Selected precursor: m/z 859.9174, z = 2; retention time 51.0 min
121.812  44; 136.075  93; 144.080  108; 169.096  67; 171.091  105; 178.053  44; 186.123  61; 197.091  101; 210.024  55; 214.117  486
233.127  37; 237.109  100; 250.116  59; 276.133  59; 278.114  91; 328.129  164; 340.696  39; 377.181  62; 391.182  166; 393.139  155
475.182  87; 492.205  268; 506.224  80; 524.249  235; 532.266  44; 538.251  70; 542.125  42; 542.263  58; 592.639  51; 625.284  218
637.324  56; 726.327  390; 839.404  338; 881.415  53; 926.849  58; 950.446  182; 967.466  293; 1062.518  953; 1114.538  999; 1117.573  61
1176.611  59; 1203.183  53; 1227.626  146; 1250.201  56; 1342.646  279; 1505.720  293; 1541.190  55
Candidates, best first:
* VNYDIFQLTSFDEK	99%
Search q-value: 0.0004
Measured neutral mass: 1717.820 Da
Residues the ladder does not order: V1-N2, D12-K14
Annotation:
| m/z | ion |
|---|---|
| 136.075 | imm. Y |
| 186.123 | a2 |
| 197.091 | b2-NH3 |
| 214.117 | b2 |
| 250.116 | int. NY-CO |
| 276.133 | int. FQ |
| 278.114 | int. NY |
| 377.181 | b3 |
| 391.182 | y3 |
| 393.139 | int. NYD |
| 475.182 | b4-NH3 |
| 492.205 | b4 |
| 506.224 | int. NYDI |
| 538.251 | y4 |
| 625.284 | y5 |
| 726.327 | y6 |
| 839.404 | y7 |
| 950.446 | y8-NH3 |
| 967.466 | y8 |
| 1114.538 | y9 |
| 1227.626 | y10 |
| 1342.646 | y11 |
| 1505.720 | y12 |

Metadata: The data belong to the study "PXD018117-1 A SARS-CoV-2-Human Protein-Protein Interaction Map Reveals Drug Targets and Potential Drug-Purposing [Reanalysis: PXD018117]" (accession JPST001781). The digest was prepared with trypsin. MS instrument: Q Exactive Plus.